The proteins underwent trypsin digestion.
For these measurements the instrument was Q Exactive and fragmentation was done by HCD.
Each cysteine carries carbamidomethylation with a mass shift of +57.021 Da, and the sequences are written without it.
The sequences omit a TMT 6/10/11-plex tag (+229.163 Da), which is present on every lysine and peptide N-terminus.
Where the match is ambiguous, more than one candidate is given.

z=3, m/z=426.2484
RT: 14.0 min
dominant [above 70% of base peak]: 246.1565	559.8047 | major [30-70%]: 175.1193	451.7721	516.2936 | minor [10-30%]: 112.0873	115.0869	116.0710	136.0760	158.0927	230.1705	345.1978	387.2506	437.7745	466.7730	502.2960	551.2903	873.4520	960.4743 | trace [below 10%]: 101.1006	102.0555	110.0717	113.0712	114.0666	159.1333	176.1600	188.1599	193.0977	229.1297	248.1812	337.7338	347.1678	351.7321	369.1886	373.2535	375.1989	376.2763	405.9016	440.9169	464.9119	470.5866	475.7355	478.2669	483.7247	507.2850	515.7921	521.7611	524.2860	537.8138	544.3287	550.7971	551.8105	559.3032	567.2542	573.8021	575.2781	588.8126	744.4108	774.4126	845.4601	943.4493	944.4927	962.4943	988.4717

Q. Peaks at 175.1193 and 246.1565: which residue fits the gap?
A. Spacing 71.0372 -> alanine (A), residue mass 71.0371.

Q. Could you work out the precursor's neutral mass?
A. 1275.723 Da, i.e. (m/z − 1.00728) × 3.

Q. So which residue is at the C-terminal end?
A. Residue: arginine (R).

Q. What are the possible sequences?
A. DKAEEAR (prob. 99%)

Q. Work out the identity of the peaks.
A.
102.06 imm(E)
112.09 imm(R-NH3)
158.09 y1-NH3
175.12 y1
229.13 y2-NH3
230.17 intact tag
246.16 y2
345.20 b1
351.73 b2(2+)
375.20 y3
387.25 b3(2+)
451.77 b4(2+)
466.77 y6(2+)
507.29 b5-H2O(2+)
516.29 b5(2+)
551.81 b6(2+)
575.28 y5